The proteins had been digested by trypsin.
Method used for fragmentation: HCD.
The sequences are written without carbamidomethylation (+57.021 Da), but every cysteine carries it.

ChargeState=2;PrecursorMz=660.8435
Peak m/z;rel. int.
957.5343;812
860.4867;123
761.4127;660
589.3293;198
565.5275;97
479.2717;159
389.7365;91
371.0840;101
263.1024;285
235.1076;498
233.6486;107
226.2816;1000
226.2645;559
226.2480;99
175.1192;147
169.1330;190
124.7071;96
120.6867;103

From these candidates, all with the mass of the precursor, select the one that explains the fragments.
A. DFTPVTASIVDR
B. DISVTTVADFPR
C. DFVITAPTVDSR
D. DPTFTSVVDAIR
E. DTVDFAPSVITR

Chosen: A (DFTPVTASIVDR). Matches (b and y ions) = 7 for A, 1 for B, 2 for C, 2 for D and 1 for E.

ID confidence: 99%
Assignments: 175.1192: y1, 235.1076: a2, 263.1024: b2, 479.2717: y9(2+), 589.3293: y5, 761.4127: y7, 860.4867: y8, 957.5343: y9